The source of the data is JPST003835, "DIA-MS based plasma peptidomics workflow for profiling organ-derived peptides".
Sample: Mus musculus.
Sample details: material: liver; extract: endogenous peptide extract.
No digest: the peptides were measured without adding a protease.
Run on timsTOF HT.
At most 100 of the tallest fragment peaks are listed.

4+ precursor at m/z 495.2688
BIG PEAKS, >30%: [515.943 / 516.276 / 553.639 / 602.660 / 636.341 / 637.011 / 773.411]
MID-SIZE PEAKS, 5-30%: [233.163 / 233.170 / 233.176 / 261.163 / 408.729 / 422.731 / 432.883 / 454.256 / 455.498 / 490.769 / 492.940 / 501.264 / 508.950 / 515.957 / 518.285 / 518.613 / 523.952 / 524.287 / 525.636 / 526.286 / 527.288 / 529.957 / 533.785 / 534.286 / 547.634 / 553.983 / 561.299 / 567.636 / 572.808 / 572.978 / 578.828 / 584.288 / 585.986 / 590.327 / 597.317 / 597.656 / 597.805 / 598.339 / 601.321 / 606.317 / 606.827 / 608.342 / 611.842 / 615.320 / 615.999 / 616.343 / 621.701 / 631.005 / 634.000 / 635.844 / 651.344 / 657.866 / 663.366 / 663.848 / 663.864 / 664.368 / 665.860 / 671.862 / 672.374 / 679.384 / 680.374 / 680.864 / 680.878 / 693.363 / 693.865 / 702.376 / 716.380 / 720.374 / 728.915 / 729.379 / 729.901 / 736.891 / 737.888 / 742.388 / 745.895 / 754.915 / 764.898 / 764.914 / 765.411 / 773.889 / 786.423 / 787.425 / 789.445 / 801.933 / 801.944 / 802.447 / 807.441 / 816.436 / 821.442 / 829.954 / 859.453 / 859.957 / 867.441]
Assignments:
* 608.342 = y5+
* 679.384 = y6+
* 816.436 = y7+
* 408.729 = y7++
* 611.842 = y10++
* 680.374 = y11++
* 737.888 = y12++
* 773.411 = y13++
* 515.943 = y13+++
* 829.954 = y14++
* 553.639 = y14+++
* 602.660 = y15+++
* 636.341 = y16+++
* 671.862 = y11-NH3++
* 729.379 = y12-NH3++
* 764.898 = y13-NH3++
* 821.442 = y14-NH3++
* 572.808 = b10-H2O++
* 490.769 = p-H2O++++
* 516.276 = y13+++ isotope
* 680.878 = y11++ isotope
Possible sequences:
1. ATFIADHIRHHAKYLNA - 0.99
Mods: none | Elemental formula: C90H136N28O23 | Calculated mass: 1977.0333 Da | Precursor mass error: +6.5 ppm | Bond coverage: 10 of 16 | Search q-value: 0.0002 | Precursor neutral mass: 1977.046 Da